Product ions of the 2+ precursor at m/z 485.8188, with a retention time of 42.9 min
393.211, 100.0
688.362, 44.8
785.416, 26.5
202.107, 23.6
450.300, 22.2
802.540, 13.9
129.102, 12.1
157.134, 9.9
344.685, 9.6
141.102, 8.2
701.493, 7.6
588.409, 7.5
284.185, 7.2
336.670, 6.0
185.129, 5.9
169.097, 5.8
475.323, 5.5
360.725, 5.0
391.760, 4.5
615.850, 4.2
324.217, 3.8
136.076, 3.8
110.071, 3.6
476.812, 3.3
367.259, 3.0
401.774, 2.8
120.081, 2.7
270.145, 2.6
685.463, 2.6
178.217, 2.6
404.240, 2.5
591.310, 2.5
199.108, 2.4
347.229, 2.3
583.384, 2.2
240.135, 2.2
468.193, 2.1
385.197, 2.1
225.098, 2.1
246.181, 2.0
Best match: APTLLKTKV
P(correct): 99%
PTMs: none
Formula: C45H83N11O12
Calculated monoisotopic mass: 969.6223 Da
Error: +0.8 ppm
Intensity explained: 22%
Cleavages seen: 7 of 8
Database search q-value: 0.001
Protein match: Ras-responsive element-binding protein 1 (RREB1, Q92766)
Species: Homo sapiens
Neutral mass: 969.623 Da
Identified fragments: 141.102 a2, 169.097 b2, 246.181 y2, 270.145 b3, 347.229 y3, 401.774 y7 2+, 450.300 y8 2+, 475.323 y4, 476.812 precursor-H2O 2+, 588.409 y5, 701.493 y6, 802.540 y7

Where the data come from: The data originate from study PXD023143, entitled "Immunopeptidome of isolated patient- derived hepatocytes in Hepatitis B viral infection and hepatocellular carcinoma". The sample was obtained from Homo sapiens. These are peptides measured without any protease digest. Spectra from Orbitrap Fusion Lumos, fragmentation method HCD.